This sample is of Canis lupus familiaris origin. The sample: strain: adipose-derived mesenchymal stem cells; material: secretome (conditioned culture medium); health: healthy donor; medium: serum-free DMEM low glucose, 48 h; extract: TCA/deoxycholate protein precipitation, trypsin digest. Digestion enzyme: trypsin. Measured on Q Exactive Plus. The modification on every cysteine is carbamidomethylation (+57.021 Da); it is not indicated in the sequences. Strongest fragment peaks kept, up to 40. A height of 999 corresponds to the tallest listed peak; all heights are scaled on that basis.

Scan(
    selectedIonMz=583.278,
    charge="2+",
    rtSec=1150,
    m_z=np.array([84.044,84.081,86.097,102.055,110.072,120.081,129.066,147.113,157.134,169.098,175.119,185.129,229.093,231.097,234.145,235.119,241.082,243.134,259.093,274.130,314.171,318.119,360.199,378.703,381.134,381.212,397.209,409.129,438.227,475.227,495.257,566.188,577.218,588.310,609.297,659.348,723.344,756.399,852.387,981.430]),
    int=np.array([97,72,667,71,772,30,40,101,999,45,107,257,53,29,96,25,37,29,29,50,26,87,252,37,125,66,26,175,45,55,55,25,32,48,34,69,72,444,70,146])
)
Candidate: ALEENNNFSK [low, 50%] / AIEENNNFSK [low, 50%]
Measured neutral mass: 1164.541 Da
What each peak is, assuming the first:
147.113 y1
234.145 y2
381.212 y3
495.257 y4
609.297 y5
723.344 y6
852.387 y7
981.430 y8
185.129 b2
314.171 b3
157.134 a2
229.093 internal NN
231.097 internal EE-CO
241.082 internal EE-H2O
243.134 internal LE
259.093 internal EE
84.044 immonium E-H2O
84.081 immonium K-NH3
86.097 immonium L/I
102.055 immonium E
120.081 immonium F